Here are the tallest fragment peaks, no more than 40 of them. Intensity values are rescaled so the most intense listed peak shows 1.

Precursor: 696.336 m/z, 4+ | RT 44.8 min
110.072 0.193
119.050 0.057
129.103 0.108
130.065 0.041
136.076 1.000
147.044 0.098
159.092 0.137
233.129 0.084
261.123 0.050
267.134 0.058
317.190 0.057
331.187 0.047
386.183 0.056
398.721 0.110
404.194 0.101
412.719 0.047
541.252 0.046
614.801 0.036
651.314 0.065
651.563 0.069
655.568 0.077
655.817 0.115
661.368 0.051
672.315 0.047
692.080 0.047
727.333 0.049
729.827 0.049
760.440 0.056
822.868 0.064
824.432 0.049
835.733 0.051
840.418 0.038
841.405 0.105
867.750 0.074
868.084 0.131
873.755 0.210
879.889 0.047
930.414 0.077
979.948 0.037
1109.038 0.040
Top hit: YPIEHGIITNWDDMEKIWHHTF 0.99
PTMs: none
Calculated mass: 2781.3010 Da
Share of listed intensity explained: 69%
Bonds covered: 13 of 21
Precursor neutral mass: 2781.315 Da
Assignments: immonium H (110.072) | immonium Y (136.076) | immonium W (159.092) | a2 (233.129) | b2 (261.123) | y2 (267.134) | y3-18 (386.183) | y3 (404.194) | y4 (541.252) | y9^2 (614.801) | y21^4 (655.568) | y21^4 isotope (655.817) | y10^2 (672.315) | parent-17^4 (692.080) | y5 (727.333) | y11^2 (729.827) | y12^2 (822.868) | y6 (840.418) | y20^3 (841.405) | y21^3 (873.755) | y13^2 (879.889) | y14^2 (930.414)

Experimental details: The analysed material came from Homo sapiens. Conditions of this sample: strain: HUVEC; material: endothelial cell lysate immunoprecipitate; treatment: untreated; time: 0 min; method: nanoLC-MS/MS Q Exactive, label-free DDA. The peptide ions were fragmented by HCD.